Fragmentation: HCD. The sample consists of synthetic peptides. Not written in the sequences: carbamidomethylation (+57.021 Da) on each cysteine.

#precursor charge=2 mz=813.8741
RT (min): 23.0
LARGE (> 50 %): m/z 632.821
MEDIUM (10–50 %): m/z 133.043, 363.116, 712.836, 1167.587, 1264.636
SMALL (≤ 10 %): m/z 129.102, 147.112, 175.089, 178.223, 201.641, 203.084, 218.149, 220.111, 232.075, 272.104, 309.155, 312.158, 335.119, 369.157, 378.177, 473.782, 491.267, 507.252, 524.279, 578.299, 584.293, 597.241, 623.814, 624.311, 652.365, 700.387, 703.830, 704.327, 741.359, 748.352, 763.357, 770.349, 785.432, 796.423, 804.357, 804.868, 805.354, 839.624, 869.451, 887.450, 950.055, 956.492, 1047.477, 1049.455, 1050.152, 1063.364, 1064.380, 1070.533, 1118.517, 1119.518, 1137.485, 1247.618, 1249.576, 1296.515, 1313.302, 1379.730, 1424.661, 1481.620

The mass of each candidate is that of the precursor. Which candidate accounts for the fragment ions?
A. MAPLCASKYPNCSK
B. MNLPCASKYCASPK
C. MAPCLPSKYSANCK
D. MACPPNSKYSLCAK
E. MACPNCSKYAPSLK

Answer: D
Matches among the b and y ions: 6 for A, 2 for B, 7 for C, 20 for D and 10 for E.

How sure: 99%
Interpreted peaks: y1 +K at 147.112, y2 +A at 218.149, y3 +C at 378.177, y4 +L at 491.267, y5 +S at 578.299, y6 +Y at 741.359, y7 +K at 869.451, y8 +S at 956.492, y9 +N at 1070.533, y10 +P at 1167.587, y10++ at 584.293, y11 +P at 1264.636, y11++ at 632.821, y12 +C at 1424.661, y12++ at 712.836, y13++ +A at 748.352, b2 +MA at 203.084, b3 +C at 363.116, b9 at 1049.455, b11 +SL at 1249.576, y1-H2O at 129.102, y11-NH3 at 1247.618, y11-H2O++ at 623.814, y11-NH3++ at 624.311, y12-H2O++ at 703.830, y12-NH3++ at 704.327, a2 at 175.089, a3 at 335.119, p-H2O++ at 804.868, p-NH3++ at 805.354, int(AC) at 232.075, int(PPN) at 309.155, int(PPNSK) at 524.279, Imm-C(cam) at 133.043